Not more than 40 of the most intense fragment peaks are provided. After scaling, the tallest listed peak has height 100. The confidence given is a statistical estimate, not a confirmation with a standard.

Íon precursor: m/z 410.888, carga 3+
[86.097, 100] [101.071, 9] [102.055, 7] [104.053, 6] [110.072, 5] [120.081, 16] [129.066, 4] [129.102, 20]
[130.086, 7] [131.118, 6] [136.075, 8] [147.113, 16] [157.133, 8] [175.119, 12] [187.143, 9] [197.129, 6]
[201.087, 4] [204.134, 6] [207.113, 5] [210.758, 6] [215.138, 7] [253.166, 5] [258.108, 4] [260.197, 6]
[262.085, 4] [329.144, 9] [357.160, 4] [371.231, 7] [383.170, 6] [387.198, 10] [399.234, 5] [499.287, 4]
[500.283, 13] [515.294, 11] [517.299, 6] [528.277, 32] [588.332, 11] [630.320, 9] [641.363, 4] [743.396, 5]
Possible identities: {"LC[Carbamidomethyl]TLLDKPDR": "fairly confident"}
Calculated mass: 1229.6438 Da; Intensity explained: 35%; Backbone bonds with an ion: 4 of 9
What each peak is: y1+ 175.119; y3+ 387.198; y4+ 515.294; y5+ 630.320; b3-H2O+ 357.160; imm L/I 86.097

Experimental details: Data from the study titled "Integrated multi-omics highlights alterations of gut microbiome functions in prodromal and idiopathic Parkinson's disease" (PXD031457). Sample conditions: organism: human gut metagenome; material: feces. The peptides come from proteins digested with trypsin. Tandem mass spectra were obtained on Q Exactive HF.